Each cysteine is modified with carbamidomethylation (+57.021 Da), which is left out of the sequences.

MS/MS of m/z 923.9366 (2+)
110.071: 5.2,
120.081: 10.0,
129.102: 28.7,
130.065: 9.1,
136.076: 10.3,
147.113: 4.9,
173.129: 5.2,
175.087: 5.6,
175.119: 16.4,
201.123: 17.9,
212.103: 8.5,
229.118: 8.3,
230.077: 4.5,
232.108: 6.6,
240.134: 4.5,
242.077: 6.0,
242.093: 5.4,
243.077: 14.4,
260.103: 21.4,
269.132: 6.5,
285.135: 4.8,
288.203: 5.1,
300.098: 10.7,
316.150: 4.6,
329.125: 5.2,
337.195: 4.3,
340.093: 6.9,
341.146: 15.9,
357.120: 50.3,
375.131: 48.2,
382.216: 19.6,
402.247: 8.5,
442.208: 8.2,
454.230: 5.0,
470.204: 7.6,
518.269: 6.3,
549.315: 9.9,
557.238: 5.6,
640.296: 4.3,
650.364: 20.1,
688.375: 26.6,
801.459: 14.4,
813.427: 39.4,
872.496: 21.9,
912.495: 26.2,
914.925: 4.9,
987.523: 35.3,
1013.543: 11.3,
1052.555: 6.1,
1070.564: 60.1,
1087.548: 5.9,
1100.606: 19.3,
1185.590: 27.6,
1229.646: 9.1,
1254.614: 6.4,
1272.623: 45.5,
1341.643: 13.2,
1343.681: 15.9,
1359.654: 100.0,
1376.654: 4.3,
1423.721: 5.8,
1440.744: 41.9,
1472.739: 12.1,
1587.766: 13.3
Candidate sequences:
1. GW[Oxidation]DISSDGTVYTFNLR: 99%
Precursor mass error: +2.9 ppm | Bond coverage: 14 of 15 | Order not fixed by the main ion series: G1-W2
Assignments: 1359.654 -> y12, 1070.564 -> y9, 357.120 -> b3-H2O, 375.131 -> b3, 1272.623 -> y11, 813.427 -> y6, 1185.590 -> y10, 912.495 -> y7, 260.103 -> b2, 650.364 -> y5, 201.123 -> int(IS), 175.119 -> y1, 1587.766 -> y14, 1341.643 -> y12-H2O, 1472.739 -> y13, 1013.543 -> y8, 136.076 -> immonium Y, 120.081 -> immonium F, 549.315 -> y4, 402.247 -> y3, 229.118 -> int(DI), 470.204 -> b4-H2O, 232.108 -> a2, 1254.614 -> y11-H2O, 1052.555 -> y9-H2O, 557.238 -> b5-H2O, 242.093 -> b2-H2O, 173.129 -> int(IS-CO), 288.203 -> y2, 914.925 -> precursor-H2O++, 316.150 -> int(DIS)

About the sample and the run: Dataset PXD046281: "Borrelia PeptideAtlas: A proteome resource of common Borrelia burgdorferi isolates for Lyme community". Taxonomy: Borreliella burgdorferi. Sample conditions: run type: fraction series; strain: B31-5A4; extract: total proteome, high pH reversed-phase fractionation; fraction: fraction 6.